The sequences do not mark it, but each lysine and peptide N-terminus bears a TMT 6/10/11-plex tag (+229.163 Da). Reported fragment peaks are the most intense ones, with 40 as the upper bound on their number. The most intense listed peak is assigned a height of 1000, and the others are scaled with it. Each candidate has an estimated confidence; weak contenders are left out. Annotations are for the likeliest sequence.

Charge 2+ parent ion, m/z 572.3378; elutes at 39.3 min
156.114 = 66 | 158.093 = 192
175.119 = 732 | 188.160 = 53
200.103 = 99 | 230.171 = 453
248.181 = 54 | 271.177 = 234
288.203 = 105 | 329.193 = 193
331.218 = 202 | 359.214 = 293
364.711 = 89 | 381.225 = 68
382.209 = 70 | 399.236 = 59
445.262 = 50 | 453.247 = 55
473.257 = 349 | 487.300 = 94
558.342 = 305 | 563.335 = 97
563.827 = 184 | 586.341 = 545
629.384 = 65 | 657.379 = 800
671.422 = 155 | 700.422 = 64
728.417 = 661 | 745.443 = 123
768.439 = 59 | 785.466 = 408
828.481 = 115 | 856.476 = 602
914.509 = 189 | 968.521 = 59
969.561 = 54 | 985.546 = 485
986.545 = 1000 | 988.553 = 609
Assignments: y1 at 175.119, y2 at 288.203, y4 at 487.300, y5 at 558.342, y6 at 671.422, y7 at 785.466, b1 at 359.214, b2 at 473.257, b3 at 586.341, b4 at 657.379, b5 at 728.417, b6 at 856.476, b7 at 969.561, y1-NH3 at 158.093, y2-NH3 at 271.177, y3-NH3 at 399.236, y7-NH3 at 768.439, a1 at 331.218, a2 at 445.262, a4 at 629.384, a5 at 700.422, a6 at 828.481, precursor-H2O^2 at 563.335, precursor-NH3^2 at 563.827, internal-AQ at 200.103, whole tag at 230.171
Proposed sequence: ENLAAQIR (99%)
Modified residues: only the fixed ones
Formula: C46[13C]4H87N14[15N]O15
Intensity explained: 69%
Bond coverage: 7 of 7
Protein match: pyridoxal 5'-phosphate synthase (Dmel\CG15343, Q9W3G8)
Residues: 128-135
Neutral mass: 1142.661 Da

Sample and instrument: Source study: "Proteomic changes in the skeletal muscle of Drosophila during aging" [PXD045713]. Species: Drosophila melanogaster. The sample: run type: fraction series; strain: w1118; material: thorax (skeletal muscle), male; mixed conditions: age 1 week and 8 weeks; fraction: 12. Protein cleavage by trypsin. MS instrument: Orbitrap Fusion | fragmentation: HCD.